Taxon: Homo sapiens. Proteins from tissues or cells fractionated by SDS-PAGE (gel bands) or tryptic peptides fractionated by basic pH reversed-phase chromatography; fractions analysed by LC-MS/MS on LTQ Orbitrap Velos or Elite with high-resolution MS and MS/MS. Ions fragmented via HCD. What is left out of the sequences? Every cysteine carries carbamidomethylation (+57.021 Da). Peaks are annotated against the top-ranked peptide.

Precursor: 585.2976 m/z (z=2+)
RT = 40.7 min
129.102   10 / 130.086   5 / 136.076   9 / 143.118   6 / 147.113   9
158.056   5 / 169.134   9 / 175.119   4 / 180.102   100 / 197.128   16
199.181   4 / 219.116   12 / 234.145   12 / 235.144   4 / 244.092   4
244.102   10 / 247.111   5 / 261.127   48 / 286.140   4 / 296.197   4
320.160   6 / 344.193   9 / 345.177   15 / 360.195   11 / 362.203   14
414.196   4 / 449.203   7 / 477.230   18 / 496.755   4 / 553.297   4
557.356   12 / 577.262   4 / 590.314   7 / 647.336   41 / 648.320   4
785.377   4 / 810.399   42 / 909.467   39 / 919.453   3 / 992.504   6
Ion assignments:
- b2, 261.127
- y7, 810.399
- y6, 647.336
- y8, 909.467
- y4, 477.230
- b2-CH4SO, 197.128
- y3-NH3, 345.177
- y3, 362.203
- internal M[Oxidation]V-CO, 219.116
- y2, 234.145
- b3, 360.195
- y1-H2O, 129.102
- y3-H2O, 344.193
- imm(Y), 136.076
- y1, 147.113
- internal YGLD, 449.203
- y5, 590.314
- internal VYG, 320.160
- y9-CH4SO, 992.504
- y1-NH3, 130.086
- internal M[Oxidation]V, 247.111
- parent-CH4SO²⁺, 553.297
- b3-CH4SO, 296.197
- internal GLDQ, 414.196
- internal GLD, 286.140
- internal DQ, 244.092
Rank 1: LM[Oxidation]VYGLDQSK (99%)
Elemental formula: C51H84N12O17S
Calculated mass: 1168.5798 Da
Precursor error: +0.7 ppm
Matched intensity: 68%
Protein's organism: Homo sapiens
Precursor neutral mass: 1168.581 Da